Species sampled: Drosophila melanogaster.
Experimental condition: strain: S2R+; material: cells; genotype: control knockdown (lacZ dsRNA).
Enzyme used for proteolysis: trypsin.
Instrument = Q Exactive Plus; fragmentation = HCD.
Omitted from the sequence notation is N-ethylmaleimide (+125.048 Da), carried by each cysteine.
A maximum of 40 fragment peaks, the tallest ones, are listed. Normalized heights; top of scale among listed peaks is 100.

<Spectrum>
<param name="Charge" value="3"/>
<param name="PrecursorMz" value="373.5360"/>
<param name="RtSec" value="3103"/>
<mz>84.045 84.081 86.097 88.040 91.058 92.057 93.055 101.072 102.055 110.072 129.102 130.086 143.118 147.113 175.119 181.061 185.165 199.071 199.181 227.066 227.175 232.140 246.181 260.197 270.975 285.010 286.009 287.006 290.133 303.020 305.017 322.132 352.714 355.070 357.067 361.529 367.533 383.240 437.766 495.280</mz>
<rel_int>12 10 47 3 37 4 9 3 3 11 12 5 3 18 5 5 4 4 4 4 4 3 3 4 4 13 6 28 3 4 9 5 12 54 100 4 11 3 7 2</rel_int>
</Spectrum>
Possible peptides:
1) TADLTLEDLK - 60%
2) something unlisted - 40%
Fragment ions: 147.113 = y1, 260.197 = y2, 129.102 = y1-H2O, 130.086 = y1-NH3, 367.533 = precursor-H2O^3, 84.045 = immonium E-H2O, 84.081 = immonium K-NH3, 86.097 = immonium L/I, 88.040 = immonium D, 102.055 = immonium E